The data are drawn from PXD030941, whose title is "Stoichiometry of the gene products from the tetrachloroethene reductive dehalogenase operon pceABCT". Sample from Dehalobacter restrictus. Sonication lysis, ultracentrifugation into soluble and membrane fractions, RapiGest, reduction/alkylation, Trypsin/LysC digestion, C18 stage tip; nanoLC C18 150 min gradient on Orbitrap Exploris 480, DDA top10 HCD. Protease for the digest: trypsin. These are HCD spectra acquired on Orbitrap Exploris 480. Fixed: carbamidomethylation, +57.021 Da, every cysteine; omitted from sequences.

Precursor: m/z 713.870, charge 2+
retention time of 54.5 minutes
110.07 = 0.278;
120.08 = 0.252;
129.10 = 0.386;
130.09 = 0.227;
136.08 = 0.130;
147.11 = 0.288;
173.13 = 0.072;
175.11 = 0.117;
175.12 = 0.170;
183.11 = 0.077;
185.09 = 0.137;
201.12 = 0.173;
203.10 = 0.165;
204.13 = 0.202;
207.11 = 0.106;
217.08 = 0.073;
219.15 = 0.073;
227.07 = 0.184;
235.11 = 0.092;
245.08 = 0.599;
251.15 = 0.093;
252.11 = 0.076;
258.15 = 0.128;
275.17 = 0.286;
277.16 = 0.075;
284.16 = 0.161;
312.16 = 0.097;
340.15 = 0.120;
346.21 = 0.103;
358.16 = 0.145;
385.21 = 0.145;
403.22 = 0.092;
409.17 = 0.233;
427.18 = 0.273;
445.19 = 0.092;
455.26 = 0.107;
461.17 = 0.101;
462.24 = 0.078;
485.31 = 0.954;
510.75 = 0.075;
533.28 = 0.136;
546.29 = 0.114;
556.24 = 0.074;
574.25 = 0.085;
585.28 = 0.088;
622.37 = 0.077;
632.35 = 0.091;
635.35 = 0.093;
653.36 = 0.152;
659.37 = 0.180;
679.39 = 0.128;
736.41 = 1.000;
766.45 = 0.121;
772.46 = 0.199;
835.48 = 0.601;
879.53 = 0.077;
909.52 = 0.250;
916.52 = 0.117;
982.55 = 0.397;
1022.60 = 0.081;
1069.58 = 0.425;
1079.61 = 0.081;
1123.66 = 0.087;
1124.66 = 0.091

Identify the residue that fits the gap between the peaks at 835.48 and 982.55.
A residue mass of 147.07, that of phenylalanine (F), matches the observed gap of 147.07.

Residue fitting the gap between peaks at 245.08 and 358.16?
The gap equals 113.08 and corresponds to leucine or isoleucine (L/I), which has a residue mass of 113.08.

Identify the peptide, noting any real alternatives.
EDLSFVGGHPLAGK
Est. probability: 0.99

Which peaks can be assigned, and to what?
147.11 is y1 +K, 204.13 is y2 +G, 275.17 is y3 +A, 485.31 is y5 +PL, 622.37 is y6 +H, 679.39 is y7 +G, 736.41 is y8 +G, 835.48 is y9 +V, 982.55 is y10 +F, 1069.58 is y11 +S, 245.08 is b2 +ED, 358.16 is b3 +L, 445.19 is b4 +S, 129.10 is y1-H2O, 130.09 is y1-NH3, 258.15 is y3-NH3, 227.07 is b2-H2O, 340.15 is b3-H2O, 427.18 is b4-H2O, 574.25 is b5-H2O, 217.08 is a2, 173.13 is internal LS-CO, 183.11 is internal LS-H2O, 201.12 is internal LS, 207.11 is internal SF-CO, 235.11 is internal SF, 252.11 is internal GGH, 110.07 is H immonium, 120.08 is F immonium

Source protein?
Prephenate dehydrogenase/arogenate dehydrogenase family protein (GQ588_05240, A0A857DHX2), residues 117 to 130.

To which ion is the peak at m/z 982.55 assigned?
Ion y10 is the peak at m/z 982.55: the last 10 residues (FVGGHPLAGK), charge 1+.

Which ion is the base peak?
At m/z 736.41: y8, corresponding to the last 8 residues (GGHPLAGK), charge 1+.